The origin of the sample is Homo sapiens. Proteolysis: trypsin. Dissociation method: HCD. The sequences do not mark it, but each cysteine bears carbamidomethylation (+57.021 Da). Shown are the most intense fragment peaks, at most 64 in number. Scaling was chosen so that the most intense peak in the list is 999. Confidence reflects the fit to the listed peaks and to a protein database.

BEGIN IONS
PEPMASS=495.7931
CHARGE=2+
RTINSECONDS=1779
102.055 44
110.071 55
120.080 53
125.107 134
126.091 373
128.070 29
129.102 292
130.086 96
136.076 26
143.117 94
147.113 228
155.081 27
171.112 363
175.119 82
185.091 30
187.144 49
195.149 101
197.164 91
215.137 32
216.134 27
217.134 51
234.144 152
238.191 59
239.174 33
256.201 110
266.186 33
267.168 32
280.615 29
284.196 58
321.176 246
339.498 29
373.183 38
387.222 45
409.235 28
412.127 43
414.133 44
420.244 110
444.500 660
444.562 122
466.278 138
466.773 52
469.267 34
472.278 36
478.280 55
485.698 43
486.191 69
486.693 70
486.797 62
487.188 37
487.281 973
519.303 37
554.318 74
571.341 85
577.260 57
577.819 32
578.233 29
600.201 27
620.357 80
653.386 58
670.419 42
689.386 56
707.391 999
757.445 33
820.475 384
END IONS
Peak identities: 147.113 = y1; 234.144 = y2; 321.176 = y3; 420.244 = y4; 620.357 = y6; 707.391 = y7; 820.475 = y8; 171.112 = b1; 284.196 = b2; 472.278 = b4; 571.341 = b5; 670.419 = b6; 757.445 = b7; 129.102 = y1-H2O; 130.086 = y1-NH3; 216.134 = y2-H2O; 689.386 = y7-H2O; 266.186 = b2-H2O; 267.168 = b2-NH3; 554.318 = b5-NH3; 653.386 = b6-NH3; 143.117 = a1; 256.201 = a2; 487.281 = prec-NH3(2+); 387.222 = int STVV
Top hit: [Acetyl]-KISTVVSSK (prob. 0.99)
PTMs: acetylation on the N-terminus | Formula: C43H79N11O15 | Mass error: -4.1 ppm | Source protein: Signal recognition particle 14 kDa protein (SRP14, P37108) | Residues: 66-74 | Protein's organism: Homo sapiens